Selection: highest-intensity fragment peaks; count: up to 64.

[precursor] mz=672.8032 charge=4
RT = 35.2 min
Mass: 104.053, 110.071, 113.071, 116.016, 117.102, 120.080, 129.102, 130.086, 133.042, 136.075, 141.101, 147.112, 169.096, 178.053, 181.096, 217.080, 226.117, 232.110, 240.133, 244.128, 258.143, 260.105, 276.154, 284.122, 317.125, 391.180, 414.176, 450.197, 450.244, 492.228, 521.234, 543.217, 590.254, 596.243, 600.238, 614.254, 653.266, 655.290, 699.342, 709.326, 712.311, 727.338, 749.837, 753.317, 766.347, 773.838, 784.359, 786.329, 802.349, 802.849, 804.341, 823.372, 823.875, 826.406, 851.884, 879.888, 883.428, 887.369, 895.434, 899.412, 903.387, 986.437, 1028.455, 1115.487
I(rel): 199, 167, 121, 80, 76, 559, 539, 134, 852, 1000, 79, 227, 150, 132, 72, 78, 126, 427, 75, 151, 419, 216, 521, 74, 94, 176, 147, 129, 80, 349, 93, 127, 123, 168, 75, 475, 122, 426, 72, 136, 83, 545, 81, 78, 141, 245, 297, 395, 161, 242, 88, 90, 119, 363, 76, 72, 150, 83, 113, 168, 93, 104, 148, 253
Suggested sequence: EFHEAIVC(cam)VGMDK(cam)SEIMYTDEK
ID confidence: very low
Lower-ranked matches: EFHEAIVC(cam)VGM(cam)DKSEIMYTDEK (very low); EFHEAIVC(cam)VGMD(cam)KSEIMYTDEK (very low)
Positional isomers that this scan does not fully resolve.
Neutral mass: 2687.184 Da
Fragment matches (top candidate): {"104.053": "Imm-M", "110.071": "Imm-H", "120.080": "Imm-F", "129.102": "y(1)-H2O", "130.086": "y(1)-NH3", "133.042": "Imm-C(cam)", "136.075": "Imm-Y", "147.112": "y(1)", "217.080": "int. SE", "232.110": "int. VC(cam)-CO", "258.143": "y(2)-H2O", "260.105": "int. VC(cam)", "276.154": "y(2)", "317.125": "int. C(cam)VG", "391.180": "y(3)", "414.176": "b(3)", "492.228": "y(4)", "543.217": "b(4)", "596.243": "b(5)-H2O", "614.254": "b(5)", "655.290": "y(5)", "699.342": "a(6)", "709.326": "b(6)-H2O", "727.338": "b(6)", "773.838": "y(12)++", "786.329": "y(6)", "802.349": "y(13)++", "802.849": "y(13)++ 13C", "826.406": "b(7)", "851.884": "y(14)++", "899.412": "y(7)", "986.437": "b(8)", "1028.455": "y(8)", "1115.487": "y(9)"}

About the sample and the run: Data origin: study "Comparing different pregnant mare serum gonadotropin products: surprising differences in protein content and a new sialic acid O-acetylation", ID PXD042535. Sample species: Equus caballus. The study compares the protein composition and the site-specific N-glycosylation of four commercial pregnant mare serum gonadotropin (equine chorionic gonadotropin) products by proteomics. Each product is one run, analysed for protein identification and glycopeptides. Recorded for this sample: material: pregnant mare serum gonadotropin product; product: company B. Enzymatic digestion was performed using trypsin. These spectra were measured on Q Exactive.